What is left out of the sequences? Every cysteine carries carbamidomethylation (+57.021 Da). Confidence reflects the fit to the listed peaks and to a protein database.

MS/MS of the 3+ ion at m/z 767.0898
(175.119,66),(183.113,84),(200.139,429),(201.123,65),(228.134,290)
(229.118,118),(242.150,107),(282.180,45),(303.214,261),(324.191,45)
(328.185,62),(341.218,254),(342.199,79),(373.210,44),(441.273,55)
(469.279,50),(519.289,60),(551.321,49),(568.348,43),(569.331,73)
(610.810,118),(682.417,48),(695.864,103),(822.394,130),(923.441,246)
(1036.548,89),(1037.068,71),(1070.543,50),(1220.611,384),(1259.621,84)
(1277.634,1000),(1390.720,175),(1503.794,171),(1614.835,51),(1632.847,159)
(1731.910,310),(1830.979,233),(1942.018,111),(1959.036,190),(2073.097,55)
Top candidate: NLLQVVELLGPSLTSTDTDKR - almost certain
Modified residues: none
Chemical formula: C99H171N27O35
Protein match: MMS19 nucleotide excision repair protein (NEMVEDRAFT_v1g212030, A7SGP8)
Taxon: Nematostella vectensis
Observed mass: 2298.248 Da
Residues whose order the peaks leave open: N1-L2, P11-L13, S15-D17, T18-D19
Ion assignments:
m/z 175.12: y1
m/z 183.11: int. SL-H2O
m/z 200.14: a2
m/z 201.12: int. SL
m/z 228.13: b2
m/z 229.12: int. VE
m/z 242.15: int. LQ
m/z 303.21: y2
m/z 324.19: b3-NH3
m/z 328.19: int. VVE
m/z 341.22: b3
m/z 342.20: int. VEL
m/z 441.27: int. VVEL
m/z 469.28: b4
m/z 519.29: y4
m/z 551.32: b5-NH3
m/z 568.35: b5
m/z 610.81: y11^2
m/z 695.86: y13^2
m/z 822.39: y7
m/z 923.44: y8
m/z 1220.61: y11
m/z 1259.62: y12-H2O
m/z 1277.63: y12
m/z 1390.72: y13
m/z 1503.79: y14
m/z 1614.84: y15-H2O
m/z 1632.85: y15
m/z 1731.91: y16
m/z 1830.98: y17
m/z 1942.02: y18-NH3
m/z 1959.04: y18

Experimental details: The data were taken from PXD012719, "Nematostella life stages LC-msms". The sample was taken from Nematostella vectensis. The proteins were cleaved with trypsin. What were the spectra measured on? Q Exactive. These are deconvoluted peaks, so an ion of higher charge, the precursor included, can appear at its 1+ m/z.